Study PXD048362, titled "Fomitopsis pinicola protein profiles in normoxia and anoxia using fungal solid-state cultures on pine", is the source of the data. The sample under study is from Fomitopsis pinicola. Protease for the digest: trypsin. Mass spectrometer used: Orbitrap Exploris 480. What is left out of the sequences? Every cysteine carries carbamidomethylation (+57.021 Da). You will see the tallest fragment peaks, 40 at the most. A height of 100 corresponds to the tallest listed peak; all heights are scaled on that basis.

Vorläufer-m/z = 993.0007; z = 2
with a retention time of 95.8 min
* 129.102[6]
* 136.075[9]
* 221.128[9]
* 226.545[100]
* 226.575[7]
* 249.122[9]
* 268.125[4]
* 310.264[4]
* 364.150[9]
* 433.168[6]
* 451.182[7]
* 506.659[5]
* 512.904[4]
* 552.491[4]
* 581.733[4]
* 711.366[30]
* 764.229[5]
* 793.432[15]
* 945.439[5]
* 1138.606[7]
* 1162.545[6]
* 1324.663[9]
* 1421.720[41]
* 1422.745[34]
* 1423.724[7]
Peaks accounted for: 1421.720 y13 | 711.366 y13++ | 364.150 b3 | 221.128 a2 | 136.075 Y immonium | 249.122 b2 | 1324.663 y12 | 451.182 b4 | 433.168 b4-H2O | 129.102 y1-H2O
Sequences that fit:
1. TFDSLPPFYSALEAGEIK (confidence 90%)
Monoisotopic mass: 1983.9830 Da; Backbone bonds with an ion: 5 of 17; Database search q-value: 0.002; Observed mass: 1983.987 Da